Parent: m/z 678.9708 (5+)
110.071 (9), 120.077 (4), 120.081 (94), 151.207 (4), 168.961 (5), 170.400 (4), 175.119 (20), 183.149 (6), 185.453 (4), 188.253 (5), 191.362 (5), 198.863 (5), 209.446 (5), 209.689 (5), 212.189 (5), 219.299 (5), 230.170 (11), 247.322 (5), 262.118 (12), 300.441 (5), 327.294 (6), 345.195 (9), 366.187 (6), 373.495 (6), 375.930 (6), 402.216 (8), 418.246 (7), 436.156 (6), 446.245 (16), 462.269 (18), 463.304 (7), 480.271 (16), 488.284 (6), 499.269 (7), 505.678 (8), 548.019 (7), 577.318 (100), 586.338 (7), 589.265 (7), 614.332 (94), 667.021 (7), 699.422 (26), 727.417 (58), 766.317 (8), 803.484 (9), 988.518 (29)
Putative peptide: [TMT6plex]-DTPALFNFTTQELSSNPPLATILIPPHAR
Reliability: 90%
Modified residues: a TMT 6/10/11-plex tag on the N-terminus; Elemental formula: C152[13C]4H245N38[15N]O45; Precursor mass error: -0.3 ppm; Intensity explained: 74%; Bonds covered: 9 of 28; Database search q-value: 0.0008; Species: Homo sapiens; Precursor neutral mass: 3389.818 Da
Identified fragments:
mz,ion
110.071,Imm-H
120.081,Imm-F
175.119,y1+
230.170,intact tag
262.118,int. FN
345.195,b1+
366.187,y3-NH3+
418.246,a2+
446.245,b2+
480.271,y4+
577.318,y5+
586.338,a4+
614.332,b4+
699.422,a5+
727.417,b5+
803.484,y7+
988.518,b7+

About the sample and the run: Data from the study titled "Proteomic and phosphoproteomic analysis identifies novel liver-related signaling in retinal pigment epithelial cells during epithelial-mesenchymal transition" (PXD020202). Sample: Homo sapiens. Experimental condition: strain: hiPSC-derived retinal pigment epithelium (from IMR-90 fibroblast iPSCs); material: cells. Digest: trypsin. These spectra were measured on Q Exactive. Charge deconvolution was applied to those fragments whose charge was readable.